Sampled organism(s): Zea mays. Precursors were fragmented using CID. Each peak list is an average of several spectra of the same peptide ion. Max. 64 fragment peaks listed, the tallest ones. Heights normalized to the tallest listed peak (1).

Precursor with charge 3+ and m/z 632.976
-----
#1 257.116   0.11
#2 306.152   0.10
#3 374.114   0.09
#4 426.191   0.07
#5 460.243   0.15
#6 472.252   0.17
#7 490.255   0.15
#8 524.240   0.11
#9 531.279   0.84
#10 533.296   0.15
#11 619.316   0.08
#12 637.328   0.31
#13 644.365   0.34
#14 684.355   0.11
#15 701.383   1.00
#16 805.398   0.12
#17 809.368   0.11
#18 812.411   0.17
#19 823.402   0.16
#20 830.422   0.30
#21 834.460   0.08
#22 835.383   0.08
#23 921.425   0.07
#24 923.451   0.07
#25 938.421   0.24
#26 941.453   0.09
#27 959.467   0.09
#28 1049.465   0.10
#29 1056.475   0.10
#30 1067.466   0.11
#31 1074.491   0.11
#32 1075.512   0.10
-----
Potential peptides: {"IFTQFWDEEGIANAQK": "confident"}
Formula: C87H125N21O27 | Bonds covered: 9 of 15 | Order not fixed by the main ion series: I1-Q4, N13-K16
Annotation:
* 460.243 = y_4
* 531.279 = y_5
* 644.365 = y_6
* 701.383 = y_7
* 830.422 = y_8
* 959.467 = y_9
* 1074.491 = y_10
* 490.255 = b_4
* 637.328 = b_5
* 823.402 = b_6
* 938.421 = b_7
* 1067.466 = b_8
* 684.355 = y_7-NH3
* 812.411 = y_8-H2O
* 941.453 = y_9-H2O
* 1056.475 = y_10-H2O
* 472.252 = b_4-H2O
* 619.316 = b_5-H2O
* 805.398 = b_6-H2O
* 1049.465 = b_8-H2O
* 257.116 = internal ANA
* 374.114 = internal DEE
* 524.240 = internal FTQF
* 1075.512 = y_10 isotope